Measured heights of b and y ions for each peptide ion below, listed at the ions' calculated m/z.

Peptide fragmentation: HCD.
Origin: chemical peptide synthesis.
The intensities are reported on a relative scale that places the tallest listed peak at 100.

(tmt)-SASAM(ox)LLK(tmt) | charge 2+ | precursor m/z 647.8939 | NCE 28
317.202  48% (b1) | 376.276  100% (y1)
388.239  45% (b2) | 475.271  35% (b3)
489.360  42% (y2) | 546.308  58% (b4)
693.344  19% (b5) | 749.479  13% (y4)
806.428  19% (b6) | 820.516  10% (y5)
907.548  13% (y6) | 919.512  23% (b7)
978.586  10% (y7)

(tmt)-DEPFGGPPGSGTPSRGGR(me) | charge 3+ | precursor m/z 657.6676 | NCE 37
189.135  12% (y1) | 230.143  2% (y4++)
246.156  1% (y2) | 273.659  1% (y5++)
303.178  8% (y3) | 322.185  12% (y6++)
345.197  49% (b1) | 372.709  4% (y7++)
401.220  6% (y8++) | 444.736  4% (y9++)
473.247  8% (y10++) | 474.240  82% (b2)
521.773  10% (y11++) | 570.299  37% (y12++)
571.292  21% (b3) | 598.810  16% (y13++)
627.321  25% (y14++) | 700.855  11% (y15++)
718.361  13% (b4) | 744.411  1% (y7)
749.381  85% (y16++) | 775.382  19% (b5)
801.433  3% (y8) | 813.903  37% (y17++)
832.404  100% (b6) | 834.913  3% (b15++)
863.423  2% (b16++) | 888.465  2% (y9)
891.934  8% (b17++) | 929.457  4% (b7)
945.486  3% (y10) | 1026.509  8% (b8)
1042.539  7% (y11) | 1083.531  3% (b9)
1139.592  1% (y12) | 1328.632  2% (b12)

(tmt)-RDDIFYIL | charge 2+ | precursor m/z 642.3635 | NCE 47
132.102  7% (y1) | 245.186  7% (y2)
365.208  37% (b4++) | 386.271  15% (b1)
438.742  30% (b5++) | 501.298  11% (b2)
616.325  100% (b3) | 729.409  26% (b4)
876.478  22% (b5)

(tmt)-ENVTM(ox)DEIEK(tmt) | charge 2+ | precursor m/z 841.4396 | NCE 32
359.213  66% (b1) | 376.276  92% (y1)
473.256  54% (b2) | 505.318  47% (y2)
572.324  69% (b3) | 618.402  39% (y3)
673.372  43% (b4) | 747.445  100% (y4)
820.407  9% (b5) | 862.472  34% (y5)
935.434  35% (b6) | 1009.507  9% (y6)
1064.477  18% (b7) | 1110.555  23% (y7)
1177.561  10% (b8) | 1209.623  4% (y8)
1306.603  17% (b9) | 1323.666  16% (y9)

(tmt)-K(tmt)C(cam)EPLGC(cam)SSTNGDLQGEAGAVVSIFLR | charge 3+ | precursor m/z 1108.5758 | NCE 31
175.119  10% (y1) | 288.203  3% (y2)
435.271  14% (y3) | 438.754  15% (b3++)
487.281  5% (b4++) | 543.823  10% (b5++)
548.355  4% (y4) | 572.333  5% (b6++)
587.428  4% (b1) | 635.388  19% (y5)
652.349  12% (b7++) | 673.875  2% (y13++)
695.865  8% (b8++) | 734.456  17% (y6)
739.381  12% (b9++) | 747.459  3% (b2)
789.905  14% (b10++) | 833.524  17% (y7)
846.926  29% (b11++) | 875.437  14% (b12++)
876.501  14% (b3) | 904.561  8% (y8)
932.950  100% (b13++) | 961.583  37% (y9)
989.492  52% (b14++) | 1032.620  35% (y10)
1053.522  76% (b15++) | 1082.032  9% (b16++)
1143.660  6% (b6) | 1146.554  38% (b17++)
1161.663  10% (y11) | 1182.072  26% (b18++)
1210.583  12% (b19++) | 1218.684  67% (y12)
1224.613  4% (y24++) | 1246.102  19% (b20++)
1295.636  17% (b21++) | 1303.690  3% (b7)
1345.170  12% (b22++) | 1346.743  31% (y13)
1388.686  4% (b23++) | 1390.722  4% (b8)
1459.827  22% (y14) | 1477.754  6% (b9)
1574.854  5% (y15) | 1575.304  3% (b26++)
1578.802  3% (b10) | 1631.875  8% (y16)
1745.918  4% (y17)

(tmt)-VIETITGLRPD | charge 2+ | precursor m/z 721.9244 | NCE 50
231.098  89% (y2) | 329.239  100% (b1)
387.199  6% (y3) | 442.323  34% (b2)
500.283  5% (y4) | 557.304  4% (y5)
571.365  51% (b3) | 655.406  5% (b10++)
658.352  3% (y6) | 672.413  35% (b4)
771.436  3% (y7) | 785.497  4% (b5)
872.484  3% (y8) | 886.545  2% (b6)
943.566  2% (b7) | 1001.526  1% (y9)
1114.610  2% (y10)

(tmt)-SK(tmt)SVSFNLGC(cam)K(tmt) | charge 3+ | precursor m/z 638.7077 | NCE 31
376.276  17% (y1) | 381.250  11% (b3++)
430.784  33% (b4++) | 474.300  22% (b5++)
536.306  17% (y2) | 547.834  33% (b6++)
593.328  78% (y3) | 604.856  100% (b7++)
661.398  56% (b8++) | 689.908  17% (b9++)
706.412  22% (y4) | 769.924  6% (b10++)
820.455  22% (y5) | 947.593  6% (b5)
967.523  6% (y6) | 1054.555  17% (y7)
1208.704  6% (b7)

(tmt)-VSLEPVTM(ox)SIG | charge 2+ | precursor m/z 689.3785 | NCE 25
189.123  6% (y2) | 276.155  5% (y3)
423.191  4% (y4) | 524.238  6% (y5)
529.355  5% (b3) | 658.397  81% (b4)
720.360  9% (y7) | 854.518  100% (b6)
955.566  30% (b7) | 1102.602  9% (b8)
1189.634  8% (b9)

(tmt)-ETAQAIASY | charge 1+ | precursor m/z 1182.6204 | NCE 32
269.113  1% (y2) | 359.213  16% (b1)
460.260  20% (b2) | 531.298  26% (b3)
659.356  78% (b4) | 730.393  100% (b5)
843.477  47% (b6) | 914.514  27% (b7)
1001.547  8% (b8)

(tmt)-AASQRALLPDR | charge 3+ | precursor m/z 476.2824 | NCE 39
175.119  100% (y1) | 194.103  2% (y3++)
250.645  1% (y4++) | 290.146  2% (y2)
301.207  7% (b1) | 372.222  17% (b5++)
387.199  34% (y3) | 407.740  8% (b6++)
420.756  3% (y7++) | 459.276  15% (b3)
464.282  26% (b7++) | 484.785  2% (y8++)
500.283  18% (y4) | 520.824  34% (b8++)
528.301  2% (y9++) | 563.820  6% (y10++)
569.351  4% (b9++) | 587.335  7% (b4)
613.367  16% (y5) | 626.864  51% (b10++)
684.404  19% (y6) | 927.557  1% (b7)

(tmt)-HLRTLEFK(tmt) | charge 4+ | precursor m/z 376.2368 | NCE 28
184.118  3% (b1++) | 246.492  4% (b4+++)
262.176  6% (y2++) | 284.187  4% (b5+++)
318.711  4% (b3++) | 327.201  14% (b6+++)
367.229  4% (b1) | 369.235  11% (b4++)
376.276  100% (y1) | 425.777  28% (b5++)
490.298  74% (b6++) | 523.344  17% (y2)

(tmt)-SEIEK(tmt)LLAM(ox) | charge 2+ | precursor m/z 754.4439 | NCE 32
166.053  3% (y1) | 237.090  4% (y2)
317.202  6% (b1) | 446.245  12% (b2)
523.318  15% (b5++) | 559.329  6% (b3)
579.860  46% (b6++) | 636.402  100% (b7++)
671.921  92% (b8++) | 688.371  12% (b4)
820.516  4% (y5) | 949.559  4% (y6)
1045.629  3% (b5) | 1062.643  4% (y7)
1158.714  4% (b6) | 1271.797  5% (b7)

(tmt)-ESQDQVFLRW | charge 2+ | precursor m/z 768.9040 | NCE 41
205.097  13% (y1) | 359.213  23% (b1)
361.198  6% (y2) | 446.245  25% (b2)
474.282  5% (y3) | 574.303  21% (b3)
621.351  9% (y4) | 666.859  4% (b9++)
689.330  83% (b4) | 720.419  5% (y5)
817.389  100% (b5) | 848.478  46% (y6)
916.457  45% (b6) | 963.505  6% (y7)
1063.526  17% (b7) | 1091.563  5% (y8)
1176.610  7% (b8) | 1178.595  13% (y9)